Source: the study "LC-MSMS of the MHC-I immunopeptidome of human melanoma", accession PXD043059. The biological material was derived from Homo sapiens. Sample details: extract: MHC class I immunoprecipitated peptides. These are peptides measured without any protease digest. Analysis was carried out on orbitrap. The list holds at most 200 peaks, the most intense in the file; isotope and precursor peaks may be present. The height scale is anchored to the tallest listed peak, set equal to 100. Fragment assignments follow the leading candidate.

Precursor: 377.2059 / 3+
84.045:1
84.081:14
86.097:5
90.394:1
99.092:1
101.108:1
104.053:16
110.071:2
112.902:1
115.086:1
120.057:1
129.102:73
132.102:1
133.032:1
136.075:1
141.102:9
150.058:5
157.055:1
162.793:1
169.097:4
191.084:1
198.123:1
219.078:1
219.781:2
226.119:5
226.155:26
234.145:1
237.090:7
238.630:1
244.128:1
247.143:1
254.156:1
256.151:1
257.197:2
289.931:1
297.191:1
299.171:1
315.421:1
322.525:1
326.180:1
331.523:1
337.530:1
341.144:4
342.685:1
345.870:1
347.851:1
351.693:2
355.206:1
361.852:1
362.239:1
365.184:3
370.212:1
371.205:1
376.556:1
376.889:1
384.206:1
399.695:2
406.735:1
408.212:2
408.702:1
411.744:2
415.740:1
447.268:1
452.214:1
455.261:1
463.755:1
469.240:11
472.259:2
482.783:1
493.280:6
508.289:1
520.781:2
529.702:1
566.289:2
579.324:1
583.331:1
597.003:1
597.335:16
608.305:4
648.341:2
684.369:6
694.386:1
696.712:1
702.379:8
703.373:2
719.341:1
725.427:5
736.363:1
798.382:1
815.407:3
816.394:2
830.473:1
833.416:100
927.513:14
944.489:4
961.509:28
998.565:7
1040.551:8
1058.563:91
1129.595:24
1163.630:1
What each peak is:
- y1 +M, 150.06
- y2 +S, 237.09
- y3 +K, 365.18
- y4 +K, 493.28
- y4 2+, 247.14
- y5 +D, 608.31
- y6 +Q, 736.36
- y7 +P, 833.42
- y8 +K, 961.51
- y9 +P, 1058.56
- b2 +AP, 169.10
- b3 +K, 297.19
- b8 2+, 447.27
- y2-H2O, 219.08
- y4-NH3 2+, 238.63
- y6-NH3, 719.34
- y7-H2O, 815.41
- y7-NH3, 816.39
- y7-NH3 2+, 408.70
- y8-NH3, 944.49
- y8-H2O 2+, 472.26
- y9-H2O, 1040.55
- y9-H2O 2+, 520.78
- a2, 141.10
- prec-H2O 3+, 371.21
- prec, 1129.60
- PQ-CO internal, 198.12
- PQ internal, 226.12
- PK internal, 226.16
- DK internal, 244.13
- KK internal, 257.20
- PQD internal, 341.14
- KPQD internal, 469.24
- PKPQD internal, 566.29
- PQDKK internal, 597.34
- PQDKKS internal, 684.37
- PKPQDK internal, 694.39
- immonium Q-NH3, 84.05
- immonium K-NH3, 84.08
- immonium K, 101.11
- immonium M, 104.05
Likeliest peptide: APKPQDKKSM, probability 99%
Calculated mass: 1128.5961 Da; Error: -0.2 ppm; Bonds covered: 9 of 9; Protein: Activity-dependent neuroprotector homeobox protein (ADNP, Q9H2P0); Stretches of unproven order: none